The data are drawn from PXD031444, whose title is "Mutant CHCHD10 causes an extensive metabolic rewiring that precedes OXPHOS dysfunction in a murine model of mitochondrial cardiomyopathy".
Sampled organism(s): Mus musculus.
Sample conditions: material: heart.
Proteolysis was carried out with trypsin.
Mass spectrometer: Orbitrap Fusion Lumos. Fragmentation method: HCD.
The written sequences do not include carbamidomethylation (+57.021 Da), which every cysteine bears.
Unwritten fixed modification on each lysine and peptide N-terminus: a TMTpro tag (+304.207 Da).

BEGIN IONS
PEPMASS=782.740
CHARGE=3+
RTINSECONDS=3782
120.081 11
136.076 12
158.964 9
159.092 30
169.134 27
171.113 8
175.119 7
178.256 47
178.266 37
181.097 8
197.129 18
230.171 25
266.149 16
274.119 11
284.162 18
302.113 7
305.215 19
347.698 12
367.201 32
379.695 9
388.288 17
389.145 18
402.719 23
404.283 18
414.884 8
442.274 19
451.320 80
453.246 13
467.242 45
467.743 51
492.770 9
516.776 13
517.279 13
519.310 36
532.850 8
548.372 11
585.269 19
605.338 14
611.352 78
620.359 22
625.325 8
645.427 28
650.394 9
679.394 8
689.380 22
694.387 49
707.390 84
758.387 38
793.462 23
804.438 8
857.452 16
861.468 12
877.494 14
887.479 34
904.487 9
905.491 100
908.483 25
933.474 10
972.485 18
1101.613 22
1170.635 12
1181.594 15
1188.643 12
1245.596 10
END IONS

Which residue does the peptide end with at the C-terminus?
That is lysine (K).

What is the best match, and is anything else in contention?
* VDTSPTPVSWDVM(ox)CK - 0.99

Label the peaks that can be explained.
y1 451.320
y2 611.352
y3 758.387
y3(2+) 379.695
y4 857.452
y5 972.485
y7 1245.596
b1 404.283
b2 519.310
b3 620.359
b4 707.390
b5 804.438
b6 905.491
b8 1101.613
b9 1188.643
y3-CH4SO 694.387
y3-CH4SO(2+) 347.698
y4-CH4SO 793.462
y5-CH4SO 908.483
y7-CH4SO 1181.594
b4-H2O 689.380
b6-H2O 887.479
b9-H2O 1170.635
a4 679.394
a6 877.494
PV-CO internal 169.134
PV internal 197.129
PVS-H2O internal 266.149
SW internal 274.119
PVS internal 284.162
WD internal 302.113
SWD internal 389.145
PVSWD internal 585.269
immonium W 159.092
cleaved tag 305.215

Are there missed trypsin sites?
The peptide contains none.

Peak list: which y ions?
y1, y2, y3, y4, y5 and y7.

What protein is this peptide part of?
NADH dehydrogenase [ubiquinone] 1 beta subcomplex subunit 8, mitochondrial (Ndufb8, Q9D6J5), residues 117 to 131; it is shared, with other genes numbering 1.

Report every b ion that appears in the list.
b1, b2, b3, b4, b5, b6, b8 and b9.